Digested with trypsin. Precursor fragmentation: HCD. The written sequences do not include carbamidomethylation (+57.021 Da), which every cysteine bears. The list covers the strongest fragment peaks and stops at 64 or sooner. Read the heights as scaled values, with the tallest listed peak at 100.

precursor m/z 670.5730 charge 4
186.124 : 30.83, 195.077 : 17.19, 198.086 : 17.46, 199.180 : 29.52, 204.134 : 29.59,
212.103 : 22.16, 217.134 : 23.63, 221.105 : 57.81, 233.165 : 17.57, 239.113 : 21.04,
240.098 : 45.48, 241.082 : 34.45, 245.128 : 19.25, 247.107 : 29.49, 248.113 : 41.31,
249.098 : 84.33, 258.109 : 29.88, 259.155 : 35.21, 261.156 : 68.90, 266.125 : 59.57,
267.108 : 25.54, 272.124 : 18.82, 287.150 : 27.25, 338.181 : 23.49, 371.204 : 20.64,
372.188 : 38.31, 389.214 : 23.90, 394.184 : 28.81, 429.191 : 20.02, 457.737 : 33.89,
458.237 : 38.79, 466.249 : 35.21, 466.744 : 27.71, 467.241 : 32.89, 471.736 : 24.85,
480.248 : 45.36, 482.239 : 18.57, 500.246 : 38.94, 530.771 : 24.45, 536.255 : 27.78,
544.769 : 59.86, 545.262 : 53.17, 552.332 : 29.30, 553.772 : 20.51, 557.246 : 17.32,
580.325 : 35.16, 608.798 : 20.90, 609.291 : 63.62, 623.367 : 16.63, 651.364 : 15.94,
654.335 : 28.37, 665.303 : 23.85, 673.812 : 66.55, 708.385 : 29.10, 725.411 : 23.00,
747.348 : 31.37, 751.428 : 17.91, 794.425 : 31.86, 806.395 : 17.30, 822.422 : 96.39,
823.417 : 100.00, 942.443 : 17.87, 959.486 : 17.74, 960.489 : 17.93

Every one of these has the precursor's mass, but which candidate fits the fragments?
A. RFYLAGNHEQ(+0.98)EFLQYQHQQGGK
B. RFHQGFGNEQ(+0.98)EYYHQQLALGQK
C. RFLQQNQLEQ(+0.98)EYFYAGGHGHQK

Answer: A

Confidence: 90%
Explained peaks:
204.134	y(2)
261.156	y(3)
389.214	y(4)
654.335	y(6)
467.241	b(3)
580.325	b(4)
651.364	b(5)
708.385	b(6)
822.422	b(7)
959.486	b(8)
480.248	b(8)^2
544.769	b(9)^2
609.291	b(10)^2
673.812	b(11)^2
747.348	b(12)^2
536.255	b(13)^3
186.124	y(2)-18
371.204	y(4)-18
372.188	y(4)-17
500.246	y(5)-17
287.150	b(2)-17
471.736	b(8)-17^2
665.303	b(11)-17^2
552.332	a(4)
623.367	a(5)
394.184	internal QHQ
429.191	internal YQH
557.246	internal QYQH
960.489	b(8) iso1